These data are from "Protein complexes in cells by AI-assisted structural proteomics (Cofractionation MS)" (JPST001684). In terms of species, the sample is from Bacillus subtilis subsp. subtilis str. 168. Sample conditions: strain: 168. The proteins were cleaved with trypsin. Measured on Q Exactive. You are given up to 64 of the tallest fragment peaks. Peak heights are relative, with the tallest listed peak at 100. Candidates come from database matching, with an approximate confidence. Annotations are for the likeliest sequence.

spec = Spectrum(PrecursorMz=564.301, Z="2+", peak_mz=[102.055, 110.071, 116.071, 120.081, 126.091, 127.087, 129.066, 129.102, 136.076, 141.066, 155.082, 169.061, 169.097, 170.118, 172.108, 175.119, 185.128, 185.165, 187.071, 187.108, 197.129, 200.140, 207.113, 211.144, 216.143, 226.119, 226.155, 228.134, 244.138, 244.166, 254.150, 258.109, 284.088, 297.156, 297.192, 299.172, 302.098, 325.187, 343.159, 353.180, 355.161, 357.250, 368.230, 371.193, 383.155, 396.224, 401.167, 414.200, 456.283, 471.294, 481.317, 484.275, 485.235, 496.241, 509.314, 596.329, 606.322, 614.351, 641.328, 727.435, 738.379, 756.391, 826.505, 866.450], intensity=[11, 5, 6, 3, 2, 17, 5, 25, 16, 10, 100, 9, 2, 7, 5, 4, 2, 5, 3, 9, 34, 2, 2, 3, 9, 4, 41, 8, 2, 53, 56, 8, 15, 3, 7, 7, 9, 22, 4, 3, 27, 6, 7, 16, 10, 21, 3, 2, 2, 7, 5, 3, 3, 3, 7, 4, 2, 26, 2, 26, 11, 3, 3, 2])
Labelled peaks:
mz,ion
244.166,y2 +PK
357.250,y3 +L
471.294,y4 +N
614.351,y5 +E[+14.0157]
727.435,y6 +I
826.505,y7 +V
187.071,b2 +EG
302.098,b3 +D
401.167,b4 +V
129.102,y1-H2O
226.155,y2-H2O
169.061,b2-H2O
284.088,b3-H2O
383.155,b4-H2O
496.241,b5-H2O
102.055,a1
325.187,internal NLP
353.180,internal IE[+14.0157]N-H2O
371.193,internal IE[+14.0157]N
484.275,internal IE[+14.0157]NL
Proposed peptide: EGDVIE[+14.0157]NLPK
Confidence: high
Matched intensity: 39%
From protein: tRNA-2-methylthio-N(6)-dimethylallyladenosine synthase (miaB, O31778)
Protein's organism: Bacillus subtilis
Residues the ladder does not order: E1-G2, P9-K10